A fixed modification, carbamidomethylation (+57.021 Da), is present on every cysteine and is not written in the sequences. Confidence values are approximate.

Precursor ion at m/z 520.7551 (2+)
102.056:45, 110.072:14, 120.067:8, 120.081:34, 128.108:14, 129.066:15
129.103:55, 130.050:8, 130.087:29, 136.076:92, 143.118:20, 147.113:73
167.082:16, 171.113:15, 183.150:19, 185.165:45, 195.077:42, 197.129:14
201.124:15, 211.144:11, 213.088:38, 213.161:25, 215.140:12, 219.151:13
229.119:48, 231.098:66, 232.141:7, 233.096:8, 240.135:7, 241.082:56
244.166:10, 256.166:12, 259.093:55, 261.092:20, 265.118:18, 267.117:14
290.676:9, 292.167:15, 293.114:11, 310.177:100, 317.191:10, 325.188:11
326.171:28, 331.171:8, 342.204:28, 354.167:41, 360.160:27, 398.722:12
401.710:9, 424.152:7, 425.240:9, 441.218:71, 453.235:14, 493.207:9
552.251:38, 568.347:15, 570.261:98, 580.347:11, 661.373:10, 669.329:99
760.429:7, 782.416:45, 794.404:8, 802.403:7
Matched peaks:
- 147.113: y1 +K
- 310.177: y2 +Y
- 441.218: y3 +M
- 570.261: y4 +E
- 669.329: y5 +V
- 782.416: y6 +I
- 259.093: b2 +EE
- 129.103: y1-H2O
- 130.087: y1-NH3
- 292.167: y2-H2O
- 552.251: y4-H2O
- 241.082: b2-H2O
- 354.167: b3-H2O
- 453.235: b4-H2O
- 102.056: a1
- 231.098: a2
- 185.165: IV-CO internal
- 201.124: VE-CO internal
- 213.161: IV internal
- 229.119: VE internal
- 233.096: EM-CO internal
- 261.092: EM internal
- 342.204: EIV internal
- 360.160: VEM internal
- 424.152: EMY internal
- 136.076: imm(Y)
Best candidate: EEIVEMYK (99%)
Modifications: none; Monoisotopic mass: 1039.4896 Da; Error: +5.8 ppm; Protein: Myosin-9 (MYH9, P35579); Residues: 132-139; Precursor neutral mass: 1039.496 Da; Termini: one end was not made by the enzyme; Order not fixed by the main ion series: none

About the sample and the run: The sample material stems from Homo sapiens. Recorded for this sample: strain: SK-MEL-103; material: cells; treatment: bait: FLAG-S-NRAS Q61R; extract: tandem affinity purification (anti-FLAG then S-protein). Digested with trypsin. Run on Q Exactive, fragmented with HCD.